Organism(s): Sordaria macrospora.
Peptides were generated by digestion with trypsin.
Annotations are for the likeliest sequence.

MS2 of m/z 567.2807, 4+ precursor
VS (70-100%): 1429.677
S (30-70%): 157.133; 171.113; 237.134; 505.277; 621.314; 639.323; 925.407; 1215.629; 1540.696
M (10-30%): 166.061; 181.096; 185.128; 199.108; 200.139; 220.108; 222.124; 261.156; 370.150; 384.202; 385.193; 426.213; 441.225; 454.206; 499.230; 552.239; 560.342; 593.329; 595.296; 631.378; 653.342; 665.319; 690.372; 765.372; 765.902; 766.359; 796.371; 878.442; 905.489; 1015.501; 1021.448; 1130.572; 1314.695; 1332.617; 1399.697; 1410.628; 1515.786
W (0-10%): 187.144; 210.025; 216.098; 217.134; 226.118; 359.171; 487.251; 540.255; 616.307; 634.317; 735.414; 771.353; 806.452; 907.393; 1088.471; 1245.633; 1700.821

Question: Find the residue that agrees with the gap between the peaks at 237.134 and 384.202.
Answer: Observed difference: 147.068. Matching residue: phenylalanine (F). Residue mass: 147.068.

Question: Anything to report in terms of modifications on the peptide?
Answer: No, none.

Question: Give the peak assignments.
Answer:
int PT-CO: 171.11
int PT-H2O: 181.10
int PT: 199.11
b2: 237.13
y2: 261.16
int PFN: 359.17
b3: 384.20
b4: 441.23
y4: 505.28
int PSTEH: 552.24
y5-H2O: 616.31
b6-H2O: 621.31
y5: 634.32
b6: 639.32
int PSTEHL: 665.32
y7: 878.44
y8: 1015.50
y11: 1332.62
y12: 1429.68

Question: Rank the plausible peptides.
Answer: VHFGPTPTPSTEHLMEPFNK (confidence 99%)